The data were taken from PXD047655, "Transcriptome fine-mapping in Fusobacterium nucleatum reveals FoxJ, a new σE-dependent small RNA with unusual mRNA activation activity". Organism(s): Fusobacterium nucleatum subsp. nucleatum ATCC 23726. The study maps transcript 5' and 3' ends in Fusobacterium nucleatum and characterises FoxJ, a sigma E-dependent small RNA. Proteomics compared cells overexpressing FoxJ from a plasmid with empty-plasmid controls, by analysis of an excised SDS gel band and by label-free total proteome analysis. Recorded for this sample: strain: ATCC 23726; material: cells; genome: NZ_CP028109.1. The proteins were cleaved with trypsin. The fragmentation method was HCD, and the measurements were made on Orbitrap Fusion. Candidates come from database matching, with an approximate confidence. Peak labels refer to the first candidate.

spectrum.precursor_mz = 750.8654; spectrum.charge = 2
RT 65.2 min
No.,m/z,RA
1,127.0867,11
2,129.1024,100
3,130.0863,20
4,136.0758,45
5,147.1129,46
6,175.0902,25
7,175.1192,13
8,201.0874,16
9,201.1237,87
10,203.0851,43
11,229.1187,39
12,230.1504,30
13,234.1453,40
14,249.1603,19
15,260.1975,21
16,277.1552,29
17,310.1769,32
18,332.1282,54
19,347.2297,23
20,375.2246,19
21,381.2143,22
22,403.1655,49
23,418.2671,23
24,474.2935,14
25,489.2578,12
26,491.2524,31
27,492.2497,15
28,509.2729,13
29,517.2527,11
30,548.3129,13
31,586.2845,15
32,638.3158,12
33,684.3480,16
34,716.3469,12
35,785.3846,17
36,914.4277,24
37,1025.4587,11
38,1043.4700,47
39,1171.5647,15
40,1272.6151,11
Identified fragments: y1-H2O (129.10), a2 (201.12), y8 (1043.47), y1 (147.11), immonium Y (136.08), b2 (229.12), y2 (310.18), internal TK (230.15), y7 (914.43), y3 (381.21), y1-NH3 (130.09), y6 (785.38), y11-H2O²⁺ (684.35), y4-NH3 (492.25), y9²⁺ (586.28), y9 (1171.56), y4 (509.27), y5 (638.32), b6 (716.35), y8-H2O (1025.46), y10 (1272.62)
Candidate sequences:
* DLTKEEFEQAYK (99%)
Mods: none
Theoretical neutral mass: 1499.7144 Da
Error: +1.2 ppm
Protein: ABC transporter, ATP-binding protein (lmrA, D5RAK7)
Taxon: Fusobacterium nucleatum
Neutral mass: 1499.716 Da
Stretches of unproven order: D1-L2